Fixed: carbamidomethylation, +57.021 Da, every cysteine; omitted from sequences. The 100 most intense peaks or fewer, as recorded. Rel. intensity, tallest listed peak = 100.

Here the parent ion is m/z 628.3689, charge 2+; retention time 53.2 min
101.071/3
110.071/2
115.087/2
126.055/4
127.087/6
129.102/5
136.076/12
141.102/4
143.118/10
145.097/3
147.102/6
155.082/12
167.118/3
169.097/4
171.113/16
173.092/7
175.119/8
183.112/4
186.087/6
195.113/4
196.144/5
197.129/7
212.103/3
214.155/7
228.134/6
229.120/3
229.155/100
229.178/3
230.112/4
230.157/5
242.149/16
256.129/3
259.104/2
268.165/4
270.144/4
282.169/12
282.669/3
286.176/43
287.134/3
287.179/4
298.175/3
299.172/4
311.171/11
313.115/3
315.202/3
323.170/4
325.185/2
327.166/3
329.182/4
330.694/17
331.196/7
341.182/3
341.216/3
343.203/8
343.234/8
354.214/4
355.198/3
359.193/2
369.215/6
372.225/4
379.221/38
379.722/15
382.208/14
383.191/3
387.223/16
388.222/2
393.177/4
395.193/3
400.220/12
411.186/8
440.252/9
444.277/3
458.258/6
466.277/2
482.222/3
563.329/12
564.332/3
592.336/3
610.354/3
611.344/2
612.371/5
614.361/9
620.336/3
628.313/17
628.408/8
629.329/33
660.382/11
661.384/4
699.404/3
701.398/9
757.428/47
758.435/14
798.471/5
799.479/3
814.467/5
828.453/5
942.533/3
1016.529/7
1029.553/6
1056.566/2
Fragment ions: 343.234 (y3 +PVK) | 444.277 (y4 +T) | 612.371 (y6 +PA) | 699.404 (y7 +S) | 798.471 (y8 +V) | 171.113 (b2 +AV) | 359.193 (b4 +TS) | 458.258 (b5 +V) | 129.102 (y1-H2O) | 229.155 (y2-NH3) | 298.175 (y6-NH3^2) | 341.182 (b4-H2O) | 440.252 (b5-H2O) | 143.118 (a2) | 331.196 (a4) | 256.129 (int(SPA)) | 268.165 (int(SVV-H2O)) | 270.144 (int(PAT)) | 286.176 (int(SVV)) | 355.198 (int(VSPA)) | 369.215 (int(ATPV)) | 387.223 (int(VTSV)) | 230.157 (y2-NH3 isotope) | 287.179 (int(SVV) isotope) | 799.479 (y8 isotope)
Putative peptide: AVTSVVSPATPVK
Confidence: 99%
Modified residues: none | Calculated monoisotopic mass: 1254.7184 Da | Explained intensity: 34% | Bonds covered: 7 of 12 | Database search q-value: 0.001 | Precursor neutral mass: 1254.723 Da | Specificity: one end was not made by the enzyme

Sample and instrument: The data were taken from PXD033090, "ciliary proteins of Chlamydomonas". The analysed material came from Chlamydomonas reinhardtii. Sample conditions: strain: 21gr (CC-1690, mt+); genotype: wild type; material: cilia. Peptides were generated by digestion with trypsin. Data were collected with HCD fragmentation on Q Exactive HF.